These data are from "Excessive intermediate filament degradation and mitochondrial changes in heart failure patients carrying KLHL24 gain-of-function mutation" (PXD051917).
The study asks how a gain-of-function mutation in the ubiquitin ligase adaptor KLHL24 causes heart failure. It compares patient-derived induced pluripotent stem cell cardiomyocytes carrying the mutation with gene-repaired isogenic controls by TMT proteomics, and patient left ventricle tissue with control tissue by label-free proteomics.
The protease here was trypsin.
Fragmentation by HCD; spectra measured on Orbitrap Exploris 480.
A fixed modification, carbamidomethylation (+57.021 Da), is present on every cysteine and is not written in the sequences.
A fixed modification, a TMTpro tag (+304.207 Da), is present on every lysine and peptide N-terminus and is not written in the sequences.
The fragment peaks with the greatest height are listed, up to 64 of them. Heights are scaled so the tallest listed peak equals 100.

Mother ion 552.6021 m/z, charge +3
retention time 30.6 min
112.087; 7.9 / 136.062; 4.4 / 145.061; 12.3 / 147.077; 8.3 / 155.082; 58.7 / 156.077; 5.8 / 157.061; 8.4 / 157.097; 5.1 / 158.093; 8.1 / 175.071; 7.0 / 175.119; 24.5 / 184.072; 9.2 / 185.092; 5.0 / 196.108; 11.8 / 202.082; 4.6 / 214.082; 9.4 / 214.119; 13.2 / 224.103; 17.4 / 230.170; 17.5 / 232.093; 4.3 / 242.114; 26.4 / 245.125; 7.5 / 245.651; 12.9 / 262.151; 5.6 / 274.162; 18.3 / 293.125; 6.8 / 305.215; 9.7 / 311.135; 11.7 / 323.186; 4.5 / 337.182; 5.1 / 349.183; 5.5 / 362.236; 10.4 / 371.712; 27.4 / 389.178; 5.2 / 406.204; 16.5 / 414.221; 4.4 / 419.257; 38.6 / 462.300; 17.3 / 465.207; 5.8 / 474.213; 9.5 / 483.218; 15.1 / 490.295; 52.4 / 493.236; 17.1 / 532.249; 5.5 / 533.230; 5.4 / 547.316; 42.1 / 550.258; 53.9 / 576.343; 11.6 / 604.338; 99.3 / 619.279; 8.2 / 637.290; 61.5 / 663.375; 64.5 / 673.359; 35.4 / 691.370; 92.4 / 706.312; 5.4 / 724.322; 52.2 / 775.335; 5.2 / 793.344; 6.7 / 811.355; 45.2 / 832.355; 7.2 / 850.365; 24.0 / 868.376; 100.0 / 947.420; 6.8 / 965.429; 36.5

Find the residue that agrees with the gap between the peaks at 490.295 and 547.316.
Here the gap is 57.021, a match for glycine (G) with its residue mass of 57.021.

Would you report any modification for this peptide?
The answer is no.

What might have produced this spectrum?
GGAGGSPGSSSGSGSSR - 0.99

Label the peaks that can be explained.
{"imm(R-17)": 112.087, "internal-GS": 145.061, "internal-SS-28": 147.077, "internal-PG": 155.082, "internal-SS-18": 157.061, "internal-SP-28": 157.097, "y1-17": 158.093, "internal-SS": 175.071, "y1": 175.119, "internal-GGS-18": 184.072, "internal-SP": 185.092, "internal-GGS": 202.082, "internal-GSS-18": 214.082, "internal-GSP-18": 224.103, "internal-GSS": 232.093, "internal-GSP": 242.114, "y2-17": 245.125, "y2": 262.151, "tag ion": 305.215, "y3": 349.183, "b1": 362.236, "y4-17": 389.178, "y4": 406.204, "b2": 419.257, "a3": 462.300, "y11-18(2+)": 474.213, "y11(2+)": 483.218, "b3": 490.295, "y5": 493.236, "y6-18": 532.249, "y6-17": 533.230, "b4": 547.316, "y6": 550.258, "a5": 576.343, "b5": 604.338, "y15(2+)": 619.279, "y7": 637.290, "a6": 663.375, "b6-18": 673.359, "b6": 691.370, "y8-18": 706.312, "y8": 724.322, "y9-18": 793.344, "y9": 811.355, "y10-18": 850.365, "y10": 868.376, "y11-18": 947.420, "y11": 965.429}

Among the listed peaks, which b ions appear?
b1, b2, b3, b4, b5 and b6.

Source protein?
Protein phosphatase 1 regulatory subunit 14C (PPP1R14C, Q8TAE6), residues 28 to 44.

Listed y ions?
y1, y2, y3, y4, y5, y6, y7, y8, y9, y10, y11 and y15.

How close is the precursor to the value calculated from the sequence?
The m/z calculates to 552.6017, so the error is +0.8 ppm.